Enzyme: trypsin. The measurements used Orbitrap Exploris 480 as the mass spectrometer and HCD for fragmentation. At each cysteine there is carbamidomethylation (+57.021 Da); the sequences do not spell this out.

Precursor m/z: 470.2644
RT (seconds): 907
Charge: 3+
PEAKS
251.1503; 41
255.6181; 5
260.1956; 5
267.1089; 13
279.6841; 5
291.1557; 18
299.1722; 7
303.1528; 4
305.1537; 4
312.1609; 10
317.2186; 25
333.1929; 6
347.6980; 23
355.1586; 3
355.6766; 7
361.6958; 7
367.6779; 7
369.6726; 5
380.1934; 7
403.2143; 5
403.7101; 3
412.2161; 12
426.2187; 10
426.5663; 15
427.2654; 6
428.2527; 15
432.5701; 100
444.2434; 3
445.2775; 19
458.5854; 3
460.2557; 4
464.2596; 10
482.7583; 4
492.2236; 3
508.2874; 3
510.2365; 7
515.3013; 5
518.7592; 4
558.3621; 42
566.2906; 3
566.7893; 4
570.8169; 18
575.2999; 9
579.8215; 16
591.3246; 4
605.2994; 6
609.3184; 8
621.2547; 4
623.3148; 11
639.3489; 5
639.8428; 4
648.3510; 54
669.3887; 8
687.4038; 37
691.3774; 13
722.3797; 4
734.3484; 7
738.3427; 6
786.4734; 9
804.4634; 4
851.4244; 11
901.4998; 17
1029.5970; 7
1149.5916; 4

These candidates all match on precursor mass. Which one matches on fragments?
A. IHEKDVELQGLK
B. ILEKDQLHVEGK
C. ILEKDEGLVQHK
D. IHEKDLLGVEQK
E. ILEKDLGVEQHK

A
Match counts for b and y ions: 24 for A, 1 for B, 1 for C, 11 for D and 1 for E.

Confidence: 99%
Peaks accounted for: 260.1956 = y(2), 317.2186 = y(3), 445.2775 = y(4), 558.3621 = y(5), 279.6841 = y(5)^2+, 687.4038 = y(6), 786.4734 = y(7), 901.4998 = y(8), 1029.5970 = y(9), 515.3013 = y(9)^2+, 579.8215 = y(10)^2+, 648.3510 = y(11)^2+, 432.5701 = y(11)^3+, 251.1503 = b(2), 380.1934 = b(3), 508.2874 = b(4), 623.3148 = b(5), 312.1609 = b(5)^2+, 722.3797 = b(6), 361.6958 = b(6)^2+, 851.4244 = b(7), 426.2187 = b(7)^2+, 482.7583 = b(8)^2+, 1149.5916 = b(10), 575.2999 = b(10)^2+, 427.2654 = y(4)-H2O, 428.2527 = y(4)-NH3, 669.3887 = y(6)-H2O, 570.8169 = y(10)-H2O^2+, 639.3489 = y(11)-H2O^2+, 639.8428 = y(11)-NH3^2+, 605.2994 = b(5)-H2O, 303.1528 = b(5)-H2O^2+, 566.2906 = b(10)-H2O^2+, 566.7893 = b(10)-NH3^2+, 464.2596 = prec-H2O^3+, 267.1089 = internal-HE, 299.1722 = internal-LQG